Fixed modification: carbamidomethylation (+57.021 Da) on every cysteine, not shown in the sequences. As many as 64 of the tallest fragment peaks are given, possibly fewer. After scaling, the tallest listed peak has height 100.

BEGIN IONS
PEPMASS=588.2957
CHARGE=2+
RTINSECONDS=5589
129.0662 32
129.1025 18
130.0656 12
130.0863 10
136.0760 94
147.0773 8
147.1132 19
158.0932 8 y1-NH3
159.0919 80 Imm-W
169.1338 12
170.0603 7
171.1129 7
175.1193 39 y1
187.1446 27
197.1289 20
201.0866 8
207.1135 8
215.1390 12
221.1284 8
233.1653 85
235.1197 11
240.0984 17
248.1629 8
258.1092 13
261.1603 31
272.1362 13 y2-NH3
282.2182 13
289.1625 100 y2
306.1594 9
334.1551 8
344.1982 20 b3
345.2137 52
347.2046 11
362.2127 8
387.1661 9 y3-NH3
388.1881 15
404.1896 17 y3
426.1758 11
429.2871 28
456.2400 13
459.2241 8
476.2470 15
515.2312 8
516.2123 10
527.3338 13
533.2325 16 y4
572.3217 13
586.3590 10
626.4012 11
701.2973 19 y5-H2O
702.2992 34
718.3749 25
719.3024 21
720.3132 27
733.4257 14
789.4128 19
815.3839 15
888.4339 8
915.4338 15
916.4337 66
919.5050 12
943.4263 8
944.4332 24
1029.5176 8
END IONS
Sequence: FVPIWEDNR
Probability: 0.99
Modifications: none
Elemental formula: C55H78N14O15
Bond coverage: 5 of 8
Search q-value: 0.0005
Protein's organism: Bombyx mori
Measured neutral mass: 1174.577 Da
Residues the ladder does not order: F1-P3, I4-W5

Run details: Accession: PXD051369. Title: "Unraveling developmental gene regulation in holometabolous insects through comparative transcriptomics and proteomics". Origin (species): Bombyx mori. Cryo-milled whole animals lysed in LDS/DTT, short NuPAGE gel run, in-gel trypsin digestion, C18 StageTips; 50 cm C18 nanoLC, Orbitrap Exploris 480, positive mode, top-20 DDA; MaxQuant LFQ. Conditions of this sample: material: whole animal; time: egg, freshly laid (white); stage: egg. The digestion used trypsin. Acquisition details: instrument Orbitrap Exploris 480, fragmentation HCD.